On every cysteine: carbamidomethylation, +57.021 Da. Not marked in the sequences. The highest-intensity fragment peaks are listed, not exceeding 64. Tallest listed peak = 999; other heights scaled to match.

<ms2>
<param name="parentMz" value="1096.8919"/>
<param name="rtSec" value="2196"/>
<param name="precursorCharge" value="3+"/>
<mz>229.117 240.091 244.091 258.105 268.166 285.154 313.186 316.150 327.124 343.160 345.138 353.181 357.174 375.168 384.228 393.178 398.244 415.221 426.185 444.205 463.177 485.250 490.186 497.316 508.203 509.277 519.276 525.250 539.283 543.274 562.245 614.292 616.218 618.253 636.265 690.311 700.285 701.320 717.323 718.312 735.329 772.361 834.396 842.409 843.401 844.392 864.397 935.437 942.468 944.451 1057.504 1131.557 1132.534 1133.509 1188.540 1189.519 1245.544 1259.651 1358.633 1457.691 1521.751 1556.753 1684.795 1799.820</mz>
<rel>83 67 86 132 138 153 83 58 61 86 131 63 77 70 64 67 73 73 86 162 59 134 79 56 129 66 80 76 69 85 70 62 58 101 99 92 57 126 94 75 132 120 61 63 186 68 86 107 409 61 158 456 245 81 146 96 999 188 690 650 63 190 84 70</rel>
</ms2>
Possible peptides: {"VSVEQIANVVLYSSDYYVKPVASEETQE[+14.0157]K": "35%"}
Precursor neutral mass: 3287.654 Da
Annotated peaks: y4 = 519.276, y7 = 864.397, y8 = 935.437, y10 = 1131.557, y11 = 1259.651, b4 = 415.221, b5 = 543.274, y5-NH3²⁺ = 316.150, b3-H2O = 268.166

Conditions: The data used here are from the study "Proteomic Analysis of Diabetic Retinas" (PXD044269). In terms of species, the sample is from Mus musculus. The digesting enzyme was trypsin. Precursors were fragmented using HCD; instrument: LTQ Orbitrap Velos.